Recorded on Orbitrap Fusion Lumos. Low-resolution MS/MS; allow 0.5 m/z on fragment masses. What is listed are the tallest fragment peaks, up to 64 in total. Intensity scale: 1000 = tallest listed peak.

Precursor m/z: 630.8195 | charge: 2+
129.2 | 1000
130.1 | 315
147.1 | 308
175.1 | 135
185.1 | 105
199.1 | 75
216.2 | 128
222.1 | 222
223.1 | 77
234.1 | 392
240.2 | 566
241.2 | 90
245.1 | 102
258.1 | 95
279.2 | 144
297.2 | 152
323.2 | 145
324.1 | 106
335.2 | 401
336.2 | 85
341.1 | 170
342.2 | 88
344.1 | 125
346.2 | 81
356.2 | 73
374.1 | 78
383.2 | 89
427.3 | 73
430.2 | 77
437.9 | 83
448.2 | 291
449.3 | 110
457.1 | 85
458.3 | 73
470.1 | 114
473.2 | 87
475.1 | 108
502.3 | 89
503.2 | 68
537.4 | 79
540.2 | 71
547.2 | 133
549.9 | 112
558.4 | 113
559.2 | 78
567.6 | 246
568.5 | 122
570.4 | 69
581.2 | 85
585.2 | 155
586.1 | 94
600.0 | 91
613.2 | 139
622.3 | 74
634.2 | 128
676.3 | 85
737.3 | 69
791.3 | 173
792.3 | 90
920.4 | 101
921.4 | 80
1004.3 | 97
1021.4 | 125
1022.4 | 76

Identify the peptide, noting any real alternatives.
(-17.03)-QKTEDEVLTSK
Probability: 0.99
Lower-ranked matches: none close

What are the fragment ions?
y1-H2O	129.2
b2	240.2
y3	335.2
y2	234.1
y1	147.1
y4	448.2
b2-H2O	222.1
y7	791.3
b3	341.1
b5	585.2
b3-H2O	323.2
y5	547.2
y9	1021.4
b4	470.1
y4 13C	449.3
y8	920.4
y7 13C	792.3
y6	676.3
y4-H2O	430.2
y9 13C	1022.4